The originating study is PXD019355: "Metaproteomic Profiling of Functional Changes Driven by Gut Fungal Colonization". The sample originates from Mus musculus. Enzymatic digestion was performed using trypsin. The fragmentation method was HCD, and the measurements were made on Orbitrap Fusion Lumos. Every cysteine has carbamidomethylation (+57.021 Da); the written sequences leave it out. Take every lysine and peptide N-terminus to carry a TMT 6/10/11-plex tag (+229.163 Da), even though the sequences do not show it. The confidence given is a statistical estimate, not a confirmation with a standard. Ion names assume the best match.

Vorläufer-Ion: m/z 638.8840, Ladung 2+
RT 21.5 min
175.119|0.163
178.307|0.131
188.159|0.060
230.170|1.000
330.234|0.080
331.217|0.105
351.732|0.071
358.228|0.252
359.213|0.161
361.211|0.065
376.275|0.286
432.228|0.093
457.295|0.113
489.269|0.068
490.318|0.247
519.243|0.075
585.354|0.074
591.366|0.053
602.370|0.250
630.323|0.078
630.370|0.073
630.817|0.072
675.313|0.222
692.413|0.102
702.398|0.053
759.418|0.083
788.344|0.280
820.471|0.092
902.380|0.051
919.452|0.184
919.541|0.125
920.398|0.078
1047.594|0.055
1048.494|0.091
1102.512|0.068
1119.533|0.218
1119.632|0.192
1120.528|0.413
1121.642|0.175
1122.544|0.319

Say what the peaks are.
376.275,y1 +K
591.366,y3 +SQ
692.413,y4 +T
820.471,y5 +Q
919.541,y6 +V
358.228,b1 +Q
457.295,b2 +V
585.354,b3 +Q
330.234,a1
630.370,parent-NH3++
230.170,cleaved tag

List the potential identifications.
QVQTSQK
Match probability: 99%
Probable second peptide in the scan: ECGPDNK/2 at m/z 639.33, with y2 490.318, b2 519.243, y4 702.398, y5 759.418, b5 788.344, b6 902.380, y6 919.452